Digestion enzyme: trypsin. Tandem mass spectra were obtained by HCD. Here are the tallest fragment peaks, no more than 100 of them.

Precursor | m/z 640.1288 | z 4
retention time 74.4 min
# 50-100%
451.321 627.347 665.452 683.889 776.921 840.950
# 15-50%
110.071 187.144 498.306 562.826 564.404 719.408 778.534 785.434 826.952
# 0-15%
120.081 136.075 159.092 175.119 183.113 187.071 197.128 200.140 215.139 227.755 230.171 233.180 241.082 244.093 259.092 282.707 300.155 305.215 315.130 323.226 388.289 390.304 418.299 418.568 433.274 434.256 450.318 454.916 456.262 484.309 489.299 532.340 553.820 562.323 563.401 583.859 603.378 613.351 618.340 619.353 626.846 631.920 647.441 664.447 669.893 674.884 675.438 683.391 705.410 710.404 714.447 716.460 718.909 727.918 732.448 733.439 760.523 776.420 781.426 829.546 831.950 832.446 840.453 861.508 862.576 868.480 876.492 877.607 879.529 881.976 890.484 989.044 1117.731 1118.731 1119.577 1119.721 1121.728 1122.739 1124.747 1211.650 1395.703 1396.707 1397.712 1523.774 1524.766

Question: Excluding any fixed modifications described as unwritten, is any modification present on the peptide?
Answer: Yes: a TMTpro tag on the N-terminus, a TMTpro tag on K3 and a TMTpro tag on K14.

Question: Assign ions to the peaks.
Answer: internal AD at 187.071, internal LT-CO at 187.144, internal LT-H2O at 197.128, internal LT at 215.139, internal EE-H2O at 241.082, internal DQ at 244.093, internal EE at 259.092, y2^2+ at 282.707, internal LAD at 300.155, whole tag at 305.215, internal ADQ at 315.130, b1 at 434.256, y1 at 451.321, b3-H2O^2+ at 489.299, b3^2+ at 498.306, b4-H2O^2+ at 553.820, b4^2+ at 562.826, y2 at 564.404, b5-H2O^2+ at 618.340, b5^2+ at 627.347, y3-H2O at 647.441, y3 at 665.452, b6-H2O^2+ at 674.884, b6^2+ at 683.889, b7-H2O^2+ at 710.404, b7^2+ at 719.408, y4-H2O at 760.523, b8^2+ at 776.921, y4 at 778.534, b9-H2O^2+ at 831.950, b9-H2O^2+ 13C at 832.446, b9^2+ at 840.950, y5 at 877.607, b10-NH3^2+ at 881.976, b10^2+ at 890.484, b12-NH3^2+ at 989.044

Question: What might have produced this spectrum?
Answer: (tmtpro)-EEK(tmtpro)EELADQVLTLK(tmtpro) (firm, 99%)

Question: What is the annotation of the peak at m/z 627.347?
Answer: At m/z 627.347 the ion is b5^2+, which denotes the first 5 residues (EEKEE), charge 2+.

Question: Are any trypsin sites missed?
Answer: The missed-cleavage count is 1, with no cut after K3.

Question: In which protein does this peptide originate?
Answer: E3 ubiquitin-protein ligase BRE1A (RNF20, Q5VTR2), residues 779 to 792.

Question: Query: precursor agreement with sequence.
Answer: Using the theoretical m/z of 640.1281, one obtains an error of +1.1 ppm.